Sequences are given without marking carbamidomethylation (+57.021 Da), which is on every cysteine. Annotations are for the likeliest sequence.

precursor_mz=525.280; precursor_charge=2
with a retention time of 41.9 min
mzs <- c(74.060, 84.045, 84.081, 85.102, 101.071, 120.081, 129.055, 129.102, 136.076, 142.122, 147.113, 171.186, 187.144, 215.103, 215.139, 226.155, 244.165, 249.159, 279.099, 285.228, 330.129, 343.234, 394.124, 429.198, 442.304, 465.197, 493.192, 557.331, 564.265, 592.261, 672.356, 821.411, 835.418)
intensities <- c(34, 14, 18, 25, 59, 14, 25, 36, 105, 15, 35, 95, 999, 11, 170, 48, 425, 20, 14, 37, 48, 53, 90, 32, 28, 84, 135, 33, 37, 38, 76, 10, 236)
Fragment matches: y_1 +K = 147.113, y_2 +P = 244.165, y_3 +V = 343.234, y_4 +V = 442.304, y_5 +D = 557.331, y_6 +D = 672.356, y_7 +Y = 835.418, b_2 +TL = 215.139, y_1-H2O = 129.102, y_2-H2O = 226.155, a_1 = 74.060, a_2 = 187.144, int DV = 215.103, int YD = 279.099, int DDV = 330.129, int YDD = 394.124, int DDVV = 429.198, int YDDV = 493.192, imm K-NH3 = 84.081, imm Y = 136.076
Likeliest peptide: TLYDDVVPK 99%
Modified residues: none
Calculated monoisotopic mass: 1048.5441 Da
Bonds covered: 7 of 8
Protein: Peptidyl-prolyl cis-trans isomerase (SMACR_01404, A0A8S8ZUD7)
Protein positions: 78-86
Protein's organism: Sordaria macrospora
Peptide ends: one end was not made by the enzyme
Stretches of unproven order: T1-L2

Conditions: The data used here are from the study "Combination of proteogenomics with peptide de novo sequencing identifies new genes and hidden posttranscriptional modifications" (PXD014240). Taxon: Sordaria macrospora. Sample conditions: strain: R19027 (wild type); genotype: wild type; genome: PRJNA391581; material: mycelium; time: 7 days; medium: BMM liquid medium; method: trypsin digestion, pH 8. Digestion enzyme: trypsin.